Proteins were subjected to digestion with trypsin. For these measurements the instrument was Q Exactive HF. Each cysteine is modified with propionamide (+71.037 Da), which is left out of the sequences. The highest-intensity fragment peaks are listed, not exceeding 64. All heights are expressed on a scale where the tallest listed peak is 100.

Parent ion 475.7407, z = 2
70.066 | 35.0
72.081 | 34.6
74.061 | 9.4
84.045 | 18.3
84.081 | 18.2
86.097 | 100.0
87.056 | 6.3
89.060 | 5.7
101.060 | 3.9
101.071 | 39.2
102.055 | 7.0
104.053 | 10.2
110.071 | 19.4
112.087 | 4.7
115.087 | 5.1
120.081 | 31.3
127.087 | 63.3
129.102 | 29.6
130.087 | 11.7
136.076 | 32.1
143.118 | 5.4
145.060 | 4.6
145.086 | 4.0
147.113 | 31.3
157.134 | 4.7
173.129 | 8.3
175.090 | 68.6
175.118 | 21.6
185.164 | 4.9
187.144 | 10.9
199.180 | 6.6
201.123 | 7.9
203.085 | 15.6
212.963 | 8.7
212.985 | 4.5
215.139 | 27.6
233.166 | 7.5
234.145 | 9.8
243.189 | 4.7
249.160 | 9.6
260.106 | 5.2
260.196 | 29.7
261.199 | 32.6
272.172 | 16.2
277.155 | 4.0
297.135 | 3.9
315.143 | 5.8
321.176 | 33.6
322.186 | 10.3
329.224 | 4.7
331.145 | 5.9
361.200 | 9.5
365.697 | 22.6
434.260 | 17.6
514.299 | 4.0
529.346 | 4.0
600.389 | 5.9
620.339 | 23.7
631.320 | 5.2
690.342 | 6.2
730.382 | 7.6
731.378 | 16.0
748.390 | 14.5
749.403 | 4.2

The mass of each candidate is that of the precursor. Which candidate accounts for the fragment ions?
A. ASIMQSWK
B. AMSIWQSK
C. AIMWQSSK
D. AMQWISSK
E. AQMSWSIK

Answer: D

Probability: 0.99
Fragment assignments: [(147.113, "y1"), (234.145, "y2"), (321.176, "y3"), (434.260, "y4"), (620.339, "y5"), (748.390, "y6"), (203.085, "b2"), (331.145, "b3"), (129.102, "y1-18"), (130.087, "y1-17"), (730.382, "y6-18"), (731.378, "y6-17"), (365.697, "y6-18^2+"), (175.090, "a2"), (84.045, "imm. Q-17"), (84.081, "imm. K-17"), (86.097, "imm. L/I"), (101.071, "imm. Q"), (104.053, "imm. M")]